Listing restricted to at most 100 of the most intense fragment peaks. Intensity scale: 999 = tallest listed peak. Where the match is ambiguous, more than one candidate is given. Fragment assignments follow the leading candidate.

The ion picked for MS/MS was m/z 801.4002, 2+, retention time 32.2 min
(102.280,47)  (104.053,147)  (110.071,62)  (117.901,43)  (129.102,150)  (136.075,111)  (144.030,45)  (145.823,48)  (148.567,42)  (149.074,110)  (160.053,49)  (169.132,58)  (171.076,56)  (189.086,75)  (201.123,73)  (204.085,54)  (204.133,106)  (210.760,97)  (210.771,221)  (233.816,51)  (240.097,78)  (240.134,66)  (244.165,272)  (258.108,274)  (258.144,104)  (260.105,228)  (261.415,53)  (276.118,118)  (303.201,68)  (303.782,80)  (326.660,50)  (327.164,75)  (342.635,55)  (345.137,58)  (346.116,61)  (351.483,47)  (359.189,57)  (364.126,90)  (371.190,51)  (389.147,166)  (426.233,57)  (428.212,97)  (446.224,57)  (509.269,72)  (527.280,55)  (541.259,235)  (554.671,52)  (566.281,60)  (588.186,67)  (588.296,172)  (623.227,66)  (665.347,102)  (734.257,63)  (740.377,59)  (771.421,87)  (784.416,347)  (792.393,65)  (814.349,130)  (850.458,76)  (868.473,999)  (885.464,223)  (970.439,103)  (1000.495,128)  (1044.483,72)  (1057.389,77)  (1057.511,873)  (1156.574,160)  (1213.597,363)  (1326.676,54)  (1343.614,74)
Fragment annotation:
ion	m/z
y2	244.17
y3	359.19
y5	588.30
y7	784.42
y8	885.46
y9	1000.50
y10	1057.51
y11	1156.57
y12	1213.60
y13	1326.68
b2	189.09
b3	276.12
b5	446.22
y1-H2O	129.10
b2-H2O	171.08
b3-H2O	258.11
b4-H2O	371.19
b5-H2O	428.21
b6-H2O	527.28
precursor-H2O++	792.39
int(SLG-H2O)	240.13
int(SLG)	258.14
int(TQD)	345.14
int(PVTQ)	426.23
int(PVTQD)	541.26
Top candidate: TSSLGVGDTPVTQDPK (99%)
Modifications: none
Monoisotopic mass: 1600.7944 Da
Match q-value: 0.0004
Source protein: Neurofilament heavy polypeptide-like isoform X1 (LOC116300267, A0A6P8IA45)
Location: 281-296
Precursor neutral mass: 1600.786 Da
Residues the ladder does not order: T1-S2, P10-V11, T12-Q13, P15-K16

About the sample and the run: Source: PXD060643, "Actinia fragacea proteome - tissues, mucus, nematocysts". The sample originates from Actinia fragacea. Sample details: extract: SDT buffer protein extract, trypsin digest. Proteins were subjected to digestion with trypsin. The fragmentation method was HCD, and the measurements were made on Q Exactive HF.